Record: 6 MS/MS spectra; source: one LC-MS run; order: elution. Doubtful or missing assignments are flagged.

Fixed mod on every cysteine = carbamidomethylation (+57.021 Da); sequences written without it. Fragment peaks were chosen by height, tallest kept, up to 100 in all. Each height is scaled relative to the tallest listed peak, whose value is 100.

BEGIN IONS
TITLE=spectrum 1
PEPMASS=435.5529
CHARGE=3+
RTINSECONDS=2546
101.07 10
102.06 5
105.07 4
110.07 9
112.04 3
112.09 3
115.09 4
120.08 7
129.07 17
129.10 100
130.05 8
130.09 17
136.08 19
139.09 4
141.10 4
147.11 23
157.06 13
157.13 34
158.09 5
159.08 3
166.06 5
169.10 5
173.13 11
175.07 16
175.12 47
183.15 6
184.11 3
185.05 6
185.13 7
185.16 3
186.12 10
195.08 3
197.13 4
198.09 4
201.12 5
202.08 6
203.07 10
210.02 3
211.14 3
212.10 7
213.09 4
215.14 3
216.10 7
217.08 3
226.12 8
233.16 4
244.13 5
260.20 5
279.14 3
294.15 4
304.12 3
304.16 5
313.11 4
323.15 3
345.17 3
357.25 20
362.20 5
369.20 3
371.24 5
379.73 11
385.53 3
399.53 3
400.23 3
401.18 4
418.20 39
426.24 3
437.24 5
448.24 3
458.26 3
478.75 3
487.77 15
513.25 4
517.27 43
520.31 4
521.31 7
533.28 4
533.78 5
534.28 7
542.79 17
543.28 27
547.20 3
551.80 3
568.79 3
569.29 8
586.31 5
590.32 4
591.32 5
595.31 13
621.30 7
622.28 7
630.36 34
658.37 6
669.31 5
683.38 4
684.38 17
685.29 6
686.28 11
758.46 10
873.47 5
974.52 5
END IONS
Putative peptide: N[+0.9840]SQTDKLVNER (confidence 0.99)
Calculated monoisotopic mass: 1303.6368 Da; Backbone bonds with an ion: 10 of 10; Protein match: Sodium/potassium-transporting ATPase subunit alpha-2 (Atp1a2, Q6PIE5); Location: 835-845
Peak annotations:
101.07 Q immonium
102.06 E immonium
112.09 R-NH3 immonium
158.09 y1-NH3+
175.07 a2+
175.12 y1+
185.05 b2-H2O+
203.07 b2+
304.16 y2+
313.11 b3-H2O+
345.17 int. TDK
379.73 y6++
401.18 y3-NH3+
418.20 y3+
437.24 y7++
458.26 int. TDKL
487.77 y8++
517.27 y4+
542.79 y9-H2O++
543.28 y9-NH3++
547.20 b5+
551.80 y9++
586.31 y10-H2O++
595.31 y10++
630.36 y5+
758.46 y6+
873.47 y7+
974.52 y8+

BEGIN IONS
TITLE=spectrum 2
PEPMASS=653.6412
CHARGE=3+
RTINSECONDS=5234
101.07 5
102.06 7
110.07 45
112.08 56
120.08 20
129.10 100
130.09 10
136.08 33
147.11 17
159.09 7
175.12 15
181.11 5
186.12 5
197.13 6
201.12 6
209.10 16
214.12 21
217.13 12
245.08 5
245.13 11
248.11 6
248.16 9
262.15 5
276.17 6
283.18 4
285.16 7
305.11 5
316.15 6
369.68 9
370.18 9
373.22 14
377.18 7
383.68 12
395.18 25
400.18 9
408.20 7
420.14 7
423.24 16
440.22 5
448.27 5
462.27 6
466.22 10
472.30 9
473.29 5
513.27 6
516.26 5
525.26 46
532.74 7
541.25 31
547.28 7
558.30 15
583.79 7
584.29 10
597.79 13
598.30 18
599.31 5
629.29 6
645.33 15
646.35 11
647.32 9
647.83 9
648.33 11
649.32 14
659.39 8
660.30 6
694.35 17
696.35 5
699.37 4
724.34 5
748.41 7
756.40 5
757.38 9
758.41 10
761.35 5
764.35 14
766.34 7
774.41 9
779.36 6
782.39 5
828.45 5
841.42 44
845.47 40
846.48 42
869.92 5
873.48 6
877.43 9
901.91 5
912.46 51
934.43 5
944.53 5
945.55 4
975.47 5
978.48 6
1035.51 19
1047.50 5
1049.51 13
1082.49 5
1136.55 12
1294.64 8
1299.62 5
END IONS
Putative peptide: K[+27.9949]GADIM[+15.9949]YTGTLDCWRK (confidence 0.75); or [+27.9949]-KGADIM[+15.9949]YTGTLDCWRK (confidence 0.15)
Protein match: ADP/ATP translocase 1 (Slc25a4, P48962); Location: 245-260
Peak annotations for the first candidate:
129.10 a1+
130.09 y1-NH3+
136.08 Y immonium
147.11 y1+
159.09 W immonium
186.12 a2+
214.12 b2+
285.16 b3+
400.18 b4+
513.27 b5+
532.74 b10-H2O++
649.32 y4+
660.30 b6+
764.35 y5+
869.92 y15-CH4SO++
877.43 y6+
901.91 y15++
978.48 y7+
1035.51 y8+
1082.49 b10+
1136.55 y9+
1299.62 y10+

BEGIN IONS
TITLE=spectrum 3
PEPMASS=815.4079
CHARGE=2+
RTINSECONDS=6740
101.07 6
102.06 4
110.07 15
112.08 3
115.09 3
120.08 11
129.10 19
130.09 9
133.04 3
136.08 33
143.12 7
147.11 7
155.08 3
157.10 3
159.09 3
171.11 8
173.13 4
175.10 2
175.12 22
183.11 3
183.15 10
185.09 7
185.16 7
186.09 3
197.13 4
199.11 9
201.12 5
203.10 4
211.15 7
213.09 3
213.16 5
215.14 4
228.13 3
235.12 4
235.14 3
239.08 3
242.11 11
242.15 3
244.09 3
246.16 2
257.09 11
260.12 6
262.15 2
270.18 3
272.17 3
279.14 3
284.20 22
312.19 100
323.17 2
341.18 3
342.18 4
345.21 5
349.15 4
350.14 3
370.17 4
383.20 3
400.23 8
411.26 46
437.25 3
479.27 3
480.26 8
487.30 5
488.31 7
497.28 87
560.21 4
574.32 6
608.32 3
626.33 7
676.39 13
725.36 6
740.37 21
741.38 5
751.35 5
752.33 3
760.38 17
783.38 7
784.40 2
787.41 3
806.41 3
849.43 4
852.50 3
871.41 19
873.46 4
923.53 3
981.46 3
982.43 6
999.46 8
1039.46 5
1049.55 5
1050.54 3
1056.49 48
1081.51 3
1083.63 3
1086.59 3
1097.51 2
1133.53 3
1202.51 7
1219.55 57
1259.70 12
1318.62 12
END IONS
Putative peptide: [+27.9949]-VALVYGQMNEPPGAR (confidence 0.90)
Calculated monoisotopic mass: 1628.7981 Da; Backbone bonds with an ion: 12 of 14; Protein match: ATP synthase F(1) complex catalytic subunit beta, mitochondrial (Atp5f1b, P56480); Location: 265-279
Peak annotations:
101.07 Q immonium
102.06 E immonium
136.08 Y immonium
155.08 int. PG
171.11 a2+
175.12 y1+
185.16 int. LV-CO
186.09 int. GQ
199.11 b2+
213.16 int. LV
244.09 int. NE
246.16 y2+
284.20 a3+
312.19 b3+
323.17 int. PPGA
349.15 int. YGQ
400.23 y4+
411.26 b4+
480.26 y5-NH3+
497.28 y5+
574.32 b5+
608.32 y6-H2O+
626.33 y6+
740.37 y7+
871.41 y8+
981.46 y9-H2O+
982.43 y9-NH3+
999.46 y9+
1039.46 y10-NH3+
1056.49 y10+
1133.53 b10+
1219.55 y11+
1318.62 y12+

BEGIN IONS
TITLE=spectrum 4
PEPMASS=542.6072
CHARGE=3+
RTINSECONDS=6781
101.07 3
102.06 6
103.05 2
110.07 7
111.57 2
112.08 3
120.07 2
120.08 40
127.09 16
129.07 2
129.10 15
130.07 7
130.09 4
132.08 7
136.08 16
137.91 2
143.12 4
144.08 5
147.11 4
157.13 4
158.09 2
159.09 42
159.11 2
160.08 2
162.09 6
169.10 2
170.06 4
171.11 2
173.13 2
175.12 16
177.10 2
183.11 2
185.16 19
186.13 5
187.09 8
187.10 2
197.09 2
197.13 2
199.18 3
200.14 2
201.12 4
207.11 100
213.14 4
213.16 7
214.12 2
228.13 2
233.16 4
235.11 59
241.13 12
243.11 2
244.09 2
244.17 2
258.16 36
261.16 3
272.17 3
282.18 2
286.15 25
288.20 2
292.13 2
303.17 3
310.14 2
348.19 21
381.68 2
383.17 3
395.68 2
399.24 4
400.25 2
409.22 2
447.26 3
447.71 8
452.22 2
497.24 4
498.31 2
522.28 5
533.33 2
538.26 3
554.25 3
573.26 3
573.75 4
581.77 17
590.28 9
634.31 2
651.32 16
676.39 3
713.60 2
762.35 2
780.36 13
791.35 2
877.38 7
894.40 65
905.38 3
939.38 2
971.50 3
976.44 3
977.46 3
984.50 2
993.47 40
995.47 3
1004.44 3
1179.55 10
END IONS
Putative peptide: SFLVWVNEED[-18.0106]HLR (confidence 0.85)
Calculated monoisotopic mass: 1624.7998 Da; Backbone bonds with an ion: 11 of 12; Protein match: Creatine kinase M-type (Ckm, P07310); Location: 224-236
Peak annotations:
102.06 E immonium
110.07 H immonium
120.08 F immonium
158.09 y1-NH3+
159.09 W immonium
175.12 y1+
185.16 int. LV-CO
207.11 a2+
213.14 y3++
213.16 int. LV
214.12 int. VN
233.16 int. FL-CO
235.11 b2+
244.09 int. NE
258.16 int. VW-CO
261.16 int. FL
286.15 int. VW
288.20 y2+
348.19 b3+
381.68 y6-H2O++
399.24 int. LVW
447.26 b4+
447.71 y7++
497.24 y8++
522.28 y4+
581.77 y9-NH3++
590.28 y9++
651.32 y5+
762.35 y6-H2O+
780.36 y6+
877.38 y7-NH3+
894.40 y7+
976.44 y8-NH3+
993.47 y8+
1179.55 y9+

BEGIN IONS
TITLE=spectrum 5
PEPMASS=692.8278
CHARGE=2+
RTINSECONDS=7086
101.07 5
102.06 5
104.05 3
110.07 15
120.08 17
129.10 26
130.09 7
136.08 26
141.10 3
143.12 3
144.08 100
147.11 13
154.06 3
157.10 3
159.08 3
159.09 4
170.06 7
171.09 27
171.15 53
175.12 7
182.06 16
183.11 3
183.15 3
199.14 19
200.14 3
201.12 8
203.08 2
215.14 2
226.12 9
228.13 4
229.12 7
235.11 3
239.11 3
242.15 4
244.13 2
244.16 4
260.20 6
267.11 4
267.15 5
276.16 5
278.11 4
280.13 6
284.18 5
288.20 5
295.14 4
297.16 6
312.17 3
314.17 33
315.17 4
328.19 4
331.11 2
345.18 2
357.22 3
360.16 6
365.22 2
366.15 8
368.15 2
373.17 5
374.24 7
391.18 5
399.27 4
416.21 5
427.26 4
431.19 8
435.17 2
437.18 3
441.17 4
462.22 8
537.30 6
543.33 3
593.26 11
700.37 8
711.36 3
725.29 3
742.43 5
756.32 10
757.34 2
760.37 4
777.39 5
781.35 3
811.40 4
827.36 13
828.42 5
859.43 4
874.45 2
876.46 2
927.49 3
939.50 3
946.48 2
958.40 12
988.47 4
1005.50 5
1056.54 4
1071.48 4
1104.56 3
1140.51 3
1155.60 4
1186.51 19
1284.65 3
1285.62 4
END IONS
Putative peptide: VVDLMAYMAS[+27.9949]KE (confidence 0.90)
Calculated monoisotopic mass: 1383.6414 Da; Backbone bonds with an ion: 9 of 11
Peak annotations:
102.06 E immonium
104.05 M immonium
136.08 Y immonium
171.15 a2+
199.14 b2+
276.16 y2+
314.17 b3+
328.19 int. VDL
360.16 int. DLM
366.15 int. MAY
373.17 y3-H2O+
391.18 y3+
427.26 b4+
431.19 int. DLMA
437.18 int. AYMA
462.22 y4+
593.26 y5+
756.32 y6+
827.36 y7+
958.40 y8+
1071.48 y9+
1186.51 y10+

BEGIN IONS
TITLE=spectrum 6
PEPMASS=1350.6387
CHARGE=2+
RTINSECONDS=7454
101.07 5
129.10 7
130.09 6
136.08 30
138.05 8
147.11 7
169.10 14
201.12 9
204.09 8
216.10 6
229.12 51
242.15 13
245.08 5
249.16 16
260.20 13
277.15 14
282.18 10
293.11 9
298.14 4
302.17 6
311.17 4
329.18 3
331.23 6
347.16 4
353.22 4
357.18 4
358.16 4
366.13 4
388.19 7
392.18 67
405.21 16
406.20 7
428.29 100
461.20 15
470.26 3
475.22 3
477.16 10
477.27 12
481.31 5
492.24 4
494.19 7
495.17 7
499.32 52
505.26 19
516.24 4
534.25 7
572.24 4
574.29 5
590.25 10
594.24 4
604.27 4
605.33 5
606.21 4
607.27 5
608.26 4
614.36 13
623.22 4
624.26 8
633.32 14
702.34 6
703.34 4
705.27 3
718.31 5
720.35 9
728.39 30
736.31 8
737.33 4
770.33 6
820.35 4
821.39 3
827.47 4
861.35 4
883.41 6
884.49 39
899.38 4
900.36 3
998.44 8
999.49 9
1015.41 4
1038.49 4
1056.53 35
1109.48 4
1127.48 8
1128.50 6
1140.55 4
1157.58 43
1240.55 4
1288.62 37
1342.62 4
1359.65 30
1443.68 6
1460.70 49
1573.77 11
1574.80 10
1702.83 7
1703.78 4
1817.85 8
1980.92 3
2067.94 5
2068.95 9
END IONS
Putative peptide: VEYLQSYDEITAMTGDGVNDAPALK (confidence 0.99)
Calculated monoisotopic mass: 2699.2636 Da; Backbone bonds with an ion: 22 of 24; Protein match: Sarcoplasmic/endoplasmic reticulum calcium ATPase 1 (Atp2a1, Q8R429); Location: 688-712; Termini: one end was not made by the enzyme
Peak annotations:
101.07 Q immonium
129.10 y1-H2O+
130.09 y1-NH3+
136.08 Y immonium
147.11 y1+
169.10 int. AP
201.12 a2+
216.10 int. QS
229.12 b2+
242.15 int. LQ
245.08 int. DE
249.16 int. YL-CO
260.20 y2+
277.15 int. YL
282.18 int. PAL
293.11 int. EY
311.17 int. LQS-H2O
329.18 int. LQS
331.23 y3+
353.22 int. APAL
358.16 int. DEI
392.18 b3+
405.21 int. YLQ
428.29 y4+
477.27 a4+
492.24 int. YLQS
494.19 int. QSYD
495.17 int. SYDE
499.32 y5+
505.26 b4+
534.25 int. EYLQ
605.33 a5+
614.36 y6+
633.32 b5+
702.34 b6-H2O+
703.34 b6-NH3+
720.35 b6+
728.39 y7+
827.47 y8+
883.41 b7+
884.49 y9+
998.44 b8+
1056.53 y11+
1109.48 b9-H2O+
1127.48 b9+
1140.55 y12-NH3+
1157.58 y12+
1288.62 y13+
1342.62 y14-NH3+
1359.65 y14+
1443.68 y15-NH3+
1460.70 y15+
1573.77 y16+
1702.83 y17+
1817.85 y18+
1980.92 y19+
2067.94 y20+
2068.95 y20+ isotope

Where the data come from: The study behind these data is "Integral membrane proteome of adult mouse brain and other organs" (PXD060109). Organism(s): Mus musculus. Proteolytic enzyme: trypsin.